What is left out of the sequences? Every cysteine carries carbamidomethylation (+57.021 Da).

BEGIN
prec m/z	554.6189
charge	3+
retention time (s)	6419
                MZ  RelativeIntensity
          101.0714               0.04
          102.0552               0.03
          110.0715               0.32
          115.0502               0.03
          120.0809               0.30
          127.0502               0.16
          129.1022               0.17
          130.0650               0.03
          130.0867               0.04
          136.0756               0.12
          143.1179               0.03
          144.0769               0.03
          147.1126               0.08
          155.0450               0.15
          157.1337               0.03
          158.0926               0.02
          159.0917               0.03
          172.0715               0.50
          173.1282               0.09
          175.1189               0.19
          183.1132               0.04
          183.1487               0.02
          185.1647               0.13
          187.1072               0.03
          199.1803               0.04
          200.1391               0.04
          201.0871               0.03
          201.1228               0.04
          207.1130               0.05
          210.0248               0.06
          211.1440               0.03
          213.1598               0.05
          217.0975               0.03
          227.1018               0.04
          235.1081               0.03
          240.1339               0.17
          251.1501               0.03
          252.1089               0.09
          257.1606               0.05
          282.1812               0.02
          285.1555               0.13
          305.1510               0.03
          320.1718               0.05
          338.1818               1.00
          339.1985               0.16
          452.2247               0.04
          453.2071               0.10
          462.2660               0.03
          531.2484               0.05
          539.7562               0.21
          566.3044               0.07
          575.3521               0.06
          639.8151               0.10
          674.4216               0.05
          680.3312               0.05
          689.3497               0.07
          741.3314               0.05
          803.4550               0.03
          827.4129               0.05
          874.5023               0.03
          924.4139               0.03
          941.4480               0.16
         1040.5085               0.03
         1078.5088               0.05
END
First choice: GNLVSIHNFNIN[Deamidated]YR [95%]
Mods: deamidation on N12
Calculated monoisotopic mass: 1660.8322 Da
Bonds covered: 9 of 13
From protein: Bone marrow proteoglycan (PRG2, P13727)
Position in protein: 131-144
Annotation:
m/z 338.1818: y2
m/z 172.0715: b2
m/z 110.0715: Imm-H
m/z 120.0809: Imm-F
m/z 539.7562: y8++
m/z 175.1189: y1
m/z 941.4480: y7
m/z 155.0450: b2-NH3
m/z 285.1555: b3
m/z 185.1647: internal LV-CO
m/z 136.0756: Imm-Y
m/z 639.8151: y10++
m/z 453.2071: y3
m/z 173.1282: internal SI-CO
m/z 252.1089: internal HN
m/z 689.3497: y11++
m/z 531.2484: y8-NH3++
m/z 213.1598: internal LV
m/z 320.1718: y2-H2O
m/z 680.3312: y5
m/z 1078.5088: y8
m/z 257.1606: a3
m/z 452.2247: internal SIHN
m/z 201.1228: internal SI
m/z 183.1132: internal SI-H2O
m/z 187.1072: internal VS
m/z 144.0769: a2
m/z 251.1501: internal IH
m/z 924.4139: y7-NH3
m/z 158.0926: y1-NH3

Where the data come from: Sample organism: Homo sapiens. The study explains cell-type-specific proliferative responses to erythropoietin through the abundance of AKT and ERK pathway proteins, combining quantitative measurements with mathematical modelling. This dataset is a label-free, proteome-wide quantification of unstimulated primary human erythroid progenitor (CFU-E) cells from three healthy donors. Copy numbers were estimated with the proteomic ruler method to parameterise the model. Protein digestion was performed with trypsin. Ions fragmented via HCD.